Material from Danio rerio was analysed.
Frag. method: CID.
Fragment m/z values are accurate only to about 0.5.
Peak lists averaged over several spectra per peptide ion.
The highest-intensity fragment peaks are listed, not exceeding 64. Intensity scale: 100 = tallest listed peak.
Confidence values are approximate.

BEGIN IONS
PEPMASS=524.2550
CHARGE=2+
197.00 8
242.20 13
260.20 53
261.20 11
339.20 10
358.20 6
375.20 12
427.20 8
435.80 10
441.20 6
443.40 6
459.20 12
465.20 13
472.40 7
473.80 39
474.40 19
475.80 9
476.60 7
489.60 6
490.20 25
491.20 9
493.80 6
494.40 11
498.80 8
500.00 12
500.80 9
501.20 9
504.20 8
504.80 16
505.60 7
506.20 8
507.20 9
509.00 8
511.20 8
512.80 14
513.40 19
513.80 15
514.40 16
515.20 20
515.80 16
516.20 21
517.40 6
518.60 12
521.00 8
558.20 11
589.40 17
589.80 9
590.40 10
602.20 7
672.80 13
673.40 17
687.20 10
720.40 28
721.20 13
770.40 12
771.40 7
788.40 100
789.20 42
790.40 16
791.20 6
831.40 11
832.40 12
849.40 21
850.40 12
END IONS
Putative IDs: {"TPEMVDDLK": "near certain, 99%"}
Calculated mass: 1046.4954 Da
Backbone bonds with an ion: 7 of 8
Fragment ions: y(2) = 260.20 | y(3) = 375.20 | y(4) = 490.20 | y(5) = 589.40 | y(6) = 720.40 | y(7) = 849.40 | y(8)^2 = 473.80 | b(4) = 459.20 | b(5) = 558.20 | b(6) = 673.40 | b(7) = 788.40 | y(2)-H2O = 242.20 | y(3)-NH3 = 358.20 | y(4)-H2O = 472.40 | y(7)-H2O = 831.40 | y(7)-NH3 = 832.40 | b(4)-H2O = 441.20 | b(7)-H2O = 770.40 | precursor-H2O^2 = 515.20 | y(4) M+1 = 491.20 | b(7)-H2O M+1 = 771.40 | y(7) M+1 = 850.40